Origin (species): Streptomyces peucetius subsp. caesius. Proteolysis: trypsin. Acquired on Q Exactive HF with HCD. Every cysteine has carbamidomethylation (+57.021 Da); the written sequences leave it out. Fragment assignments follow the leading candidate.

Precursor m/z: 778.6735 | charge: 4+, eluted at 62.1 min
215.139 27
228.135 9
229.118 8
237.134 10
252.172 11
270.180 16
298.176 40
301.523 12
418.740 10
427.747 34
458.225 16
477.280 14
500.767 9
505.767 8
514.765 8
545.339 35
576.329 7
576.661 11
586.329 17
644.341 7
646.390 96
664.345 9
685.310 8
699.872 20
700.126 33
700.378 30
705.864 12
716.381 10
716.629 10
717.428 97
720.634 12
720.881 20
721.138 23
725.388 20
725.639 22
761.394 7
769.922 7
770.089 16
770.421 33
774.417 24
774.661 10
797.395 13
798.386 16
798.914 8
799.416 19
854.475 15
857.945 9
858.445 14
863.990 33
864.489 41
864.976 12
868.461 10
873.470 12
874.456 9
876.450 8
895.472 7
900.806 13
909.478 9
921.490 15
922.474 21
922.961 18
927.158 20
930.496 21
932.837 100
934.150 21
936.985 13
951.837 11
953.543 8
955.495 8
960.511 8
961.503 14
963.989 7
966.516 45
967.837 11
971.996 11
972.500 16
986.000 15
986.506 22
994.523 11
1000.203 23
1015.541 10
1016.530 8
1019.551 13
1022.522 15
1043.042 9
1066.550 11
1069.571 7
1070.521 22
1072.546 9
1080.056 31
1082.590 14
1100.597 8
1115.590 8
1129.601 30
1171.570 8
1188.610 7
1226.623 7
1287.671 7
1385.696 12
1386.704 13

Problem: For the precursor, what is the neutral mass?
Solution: 3110.665 Da; that is (m/z − 1.00728) times 4.

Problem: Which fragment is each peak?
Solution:
215.139: b2
229.118: internal ID
237.134: internal VH
298.176: b3-H2O
418.740: y8-H2O++
427.747: y8++
477.280: y9++
545.339: y5
576.329: y15+++
576.661: y15+++ iso1
646.390: y6
699.872: y24++++
700.126: y24++++ iso1
700.378: y24++++ iso2
717.428: y7
725.388: y13-NH3++
770.089: y20+++
770.421: y20+++ iso1
774.417: precursor-NH3++++
774.661: precursor-NH3++++ iso1
798.914: y14-NH3++
854.475: y8
863.990: y15++
864.489: y15++ iso1
921.490: y16++
932.837: y24+++
953.543: y9
960.511: b8
966.516: y25+++
1000.203: y26+++
1015.541: b17++
1019.551: y18++
1080.056: b18++
1082.590: y10
1129.601: b19++
1385.696: b12
1386.704: b12 iso1

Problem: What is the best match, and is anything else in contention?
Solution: LTTPYIDRNPVDLFRLDEVHATGSLLR, 99%